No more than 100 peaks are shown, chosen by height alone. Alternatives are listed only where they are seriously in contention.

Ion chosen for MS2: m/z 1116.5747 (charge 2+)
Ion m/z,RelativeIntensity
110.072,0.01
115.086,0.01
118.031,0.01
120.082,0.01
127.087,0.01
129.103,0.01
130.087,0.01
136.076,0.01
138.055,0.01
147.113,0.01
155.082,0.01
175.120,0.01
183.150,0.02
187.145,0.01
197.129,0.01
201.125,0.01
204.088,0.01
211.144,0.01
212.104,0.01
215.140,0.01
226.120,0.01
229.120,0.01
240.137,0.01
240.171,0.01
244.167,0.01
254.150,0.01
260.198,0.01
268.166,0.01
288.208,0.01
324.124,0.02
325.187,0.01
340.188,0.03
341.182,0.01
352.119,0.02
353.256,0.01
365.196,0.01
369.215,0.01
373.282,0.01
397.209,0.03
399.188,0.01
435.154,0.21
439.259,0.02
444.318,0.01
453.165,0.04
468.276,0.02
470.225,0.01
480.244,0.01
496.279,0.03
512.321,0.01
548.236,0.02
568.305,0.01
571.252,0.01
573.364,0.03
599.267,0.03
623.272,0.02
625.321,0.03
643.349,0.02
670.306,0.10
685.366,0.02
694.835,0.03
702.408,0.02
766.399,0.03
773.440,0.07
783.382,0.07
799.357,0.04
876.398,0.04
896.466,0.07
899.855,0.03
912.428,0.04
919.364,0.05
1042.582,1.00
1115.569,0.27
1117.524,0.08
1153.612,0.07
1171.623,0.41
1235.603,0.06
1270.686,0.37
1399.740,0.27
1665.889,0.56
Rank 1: C[Trioxidation]SITLGPIEVEPTAAEEALLK
Chance of being right: 85%
Competing matches: anything else (15%)
Mods: trioxidation on C1
Molecular formula: C96H162N22O36S
Calculated monoisotopic mass: 2231.1243 Da
Explained intensity: 62%
Cleavages seen: 14 of 20
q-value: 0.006
Neutral mass: 2231.135 Da
Order not fixed by the main ion series: C1-I3, L5-G6, P7-I8, P12-A14
Fragment ions: 147.11 y1, 260.20 y2, 373.28 y3, 444.32 y4, 573.36 y5, 702.41 y6, 773.44 y7, 1042.58 y10, 1171.62 y11, 1270.69 y12, 1399.74 y13, 352.12 b3, 453.17 b4, 623.27 b6, 129.10 y1-H2O, 130.09 y1-NH3, 685.37 y6-NH3, 1153.61 y11-H2O, 435.15 b4-H2O, 548.24 b5-H2O, 324.12 a3, 127.09 int GP-CO, 155.08 int GP, 183.15 int PI-CO, 187.15 int IT-CO, 197.13 int IT-H2O, 201.13 int SI, 211.14 int PI, 215.14 int IT, 229.12 int EV, 268.17 int LGP, 340.19 int PIE, 341.18 int PTAA, 369.22 int TLGP, 397.21 int GPIE, 399.19 int EPTA, 439.26 int PIEV, 470.23 int PTAAE, 599.27 int PTAAEE

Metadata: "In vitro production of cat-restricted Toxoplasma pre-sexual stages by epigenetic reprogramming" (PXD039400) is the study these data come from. Species listed for the study: Homo sapiens and Toxoplasma gondii RH. Recorded for this sample: strain: RH AP2XII-1 mAID / AP2XI-2 mAID; material: infected human foreskin fibroblast cells; genotype: AP2XII-1 and AP2XI-2 conditional double knockdown (auxin-inducible degron); treatment: indole-3-acetic acid (AP2 depletion); time: 48 h; medium: DMEM with 10% fetal bovine serum. The proteins had been digested by trypsin. Measured on Q Exactive HF.